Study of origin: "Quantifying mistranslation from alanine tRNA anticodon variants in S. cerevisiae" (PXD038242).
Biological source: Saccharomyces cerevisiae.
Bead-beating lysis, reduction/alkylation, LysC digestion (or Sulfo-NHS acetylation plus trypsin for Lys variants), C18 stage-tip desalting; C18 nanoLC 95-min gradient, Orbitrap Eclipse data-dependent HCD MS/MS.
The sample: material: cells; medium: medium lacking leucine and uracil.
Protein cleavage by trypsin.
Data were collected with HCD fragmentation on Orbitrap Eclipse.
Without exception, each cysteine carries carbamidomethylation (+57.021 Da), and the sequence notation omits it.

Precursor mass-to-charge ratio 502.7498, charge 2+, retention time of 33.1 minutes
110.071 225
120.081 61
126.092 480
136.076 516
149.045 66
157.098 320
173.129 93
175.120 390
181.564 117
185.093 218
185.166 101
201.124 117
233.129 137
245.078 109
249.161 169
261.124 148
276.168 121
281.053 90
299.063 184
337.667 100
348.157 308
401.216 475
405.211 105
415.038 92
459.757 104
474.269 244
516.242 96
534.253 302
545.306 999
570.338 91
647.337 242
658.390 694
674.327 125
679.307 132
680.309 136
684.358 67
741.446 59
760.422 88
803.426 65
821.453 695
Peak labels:
- 175.120: y1 +R
- 276.168: y2 +T
- 405.211: y3 +E
- 534.253: y4 +E
- 647.337: y5 +L
- 760.422: y6 +L
- 245.078: b2 +ED
- 516.242: y4-H2O
Peptide call: EDLLEETR
ID confidence: very high
PTMs: none
Molecular formula: C41H69N11O18
Precursor error: +2.8 ppm
Backbone bonds with an ion: 6 of 7
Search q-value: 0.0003
Source protein: Protein MLP1 (MLP1, Q02455)
Organism: Saccharomyces cerevisiae
Residues the ladder does not order: E1-D2